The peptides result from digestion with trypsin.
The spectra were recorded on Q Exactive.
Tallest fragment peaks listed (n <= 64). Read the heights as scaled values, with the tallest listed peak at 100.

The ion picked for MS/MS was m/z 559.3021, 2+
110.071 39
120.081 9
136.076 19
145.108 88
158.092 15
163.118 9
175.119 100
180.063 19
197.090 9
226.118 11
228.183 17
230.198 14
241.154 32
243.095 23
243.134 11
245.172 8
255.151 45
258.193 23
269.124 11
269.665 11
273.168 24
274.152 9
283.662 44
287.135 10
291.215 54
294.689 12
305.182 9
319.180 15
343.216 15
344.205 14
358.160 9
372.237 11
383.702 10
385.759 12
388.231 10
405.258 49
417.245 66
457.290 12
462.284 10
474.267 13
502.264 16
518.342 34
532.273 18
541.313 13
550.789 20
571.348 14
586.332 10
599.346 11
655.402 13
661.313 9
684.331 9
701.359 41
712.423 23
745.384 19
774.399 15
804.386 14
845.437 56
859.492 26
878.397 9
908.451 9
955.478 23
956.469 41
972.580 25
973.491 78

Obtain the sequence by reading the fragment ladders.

The precursor ion (m/z 559.3021, charge 2+) has a neutral mass of 1116.590 Da.

From the C-terminus, the y series, with water plus one proton (19.018) as its origin:
y1 175.119: +156.101 = R
y3 417.245: +242.126 = a gap that may be E + L/I (this step gives no order)
y4 532.273: +115.028 = D
y5 661.313: +129.040 = E
y6 774.399: +113.086 = L/I
y7 845.437: +71.038 = A
From the last y ion to the intact peptide (MH+): 272.16 = Q with the terminal +144.10

b series, read from the N-terminus, beginning at a proton (1.007):
b1 273.168: +272.161 = Q with the terminal +144.10
b2 344.205: +71.037 = A
b3 457.290: +113.085 = L/I
b4 586.332: +129.042 = E
b5 701.359: +115.027 = D
Interval from the last b ion to the full peptide (MH+ less H2O): 398.23 = a stretch that the mass alone does not identify

Together the steps give (itraq4)-QALED[242.126 Da]R, with each open stretch written as its mass. Any L could be I.

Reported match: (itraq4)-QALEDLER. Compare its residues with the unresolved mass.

242.126: LE, 242.127 by calculation
Total: 1116.590 Da calculated, 1116.590 Da from the precursor.

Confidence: secure
Interpreted peaks: 175.12 [y(1)], 145.11 [tag ion], 417.25 [y(3)], 845.44 [y(7)], 701.36 [b(5)], 273.17 [b(1)], 550.79 [p-NH3++], 532.27 [y(4)], 774.40 [y(6)], 158.09 [y(1)-NH3], 344.21 [b(2)], 457.29 [b(3)], 287.14 [y(2)-NH3], 586.33 [b(4)], 684.33 [b(5)-NH3], 661.31 [y(5)], 358.16 [int(LED)], 245.17 [a(1)]